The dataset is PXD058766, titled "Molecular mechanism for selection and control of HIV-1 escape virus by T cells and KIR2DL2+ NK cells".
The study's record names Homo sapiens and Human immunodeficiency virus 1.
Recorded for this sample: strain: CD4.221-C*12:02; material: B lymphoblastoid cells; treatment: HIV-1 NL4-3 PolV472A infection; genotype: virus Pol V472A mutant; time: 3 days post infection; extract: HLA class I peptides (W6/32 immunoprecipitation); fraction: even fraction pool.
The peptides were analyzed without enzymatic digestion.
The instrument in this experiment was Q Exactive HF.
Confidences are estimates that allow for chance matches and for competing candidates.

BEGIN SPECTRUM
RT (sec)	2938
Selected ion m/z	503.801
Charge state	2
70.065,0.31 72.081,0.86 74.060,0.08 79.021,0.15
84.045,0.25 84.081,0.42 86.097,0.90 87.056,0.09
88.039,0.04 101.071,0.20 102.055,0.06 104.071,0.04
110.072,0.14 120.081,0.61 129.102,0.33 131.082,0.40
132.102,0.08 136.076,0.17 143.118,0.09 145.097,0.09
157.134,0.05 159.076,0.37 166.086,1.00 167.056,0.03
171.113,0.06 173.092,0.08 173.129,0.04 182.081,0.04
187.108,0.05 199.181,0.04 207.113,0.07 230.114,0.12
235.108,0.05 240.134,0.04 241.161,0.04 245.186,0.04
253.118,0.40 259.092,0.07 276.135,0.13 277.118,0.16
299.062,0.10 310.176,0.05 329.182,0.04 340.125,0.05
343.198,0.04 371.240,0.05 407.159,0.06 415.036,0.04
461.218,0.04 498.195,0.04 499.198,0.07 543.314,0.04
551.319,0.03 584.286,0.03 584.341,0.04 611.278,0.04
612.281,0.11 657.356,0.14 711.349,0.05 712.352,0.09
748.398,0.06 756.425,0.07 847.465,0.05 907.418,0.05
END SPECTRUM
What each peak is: imm L/I = 86.097, imm K-17 = 84.081, a2 = 131.082, b2 = 159.076, imm Q-17 = 84.045, imm Q = 101.071, imm Y = 136.076, b3 = 230.114, y2 = 310.176, y1 = 182.081, b4 = 343.198, y4 = 551.319
Proposed sequence: SAALIIQKY
Conf.: 99%
Close rivals: none
Calculated mass: 1005.5859 Da
Explained intensity: 31%
Bonds covered: 6 of 8
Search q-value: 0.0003
Measured neutral mass: 1005.587 Da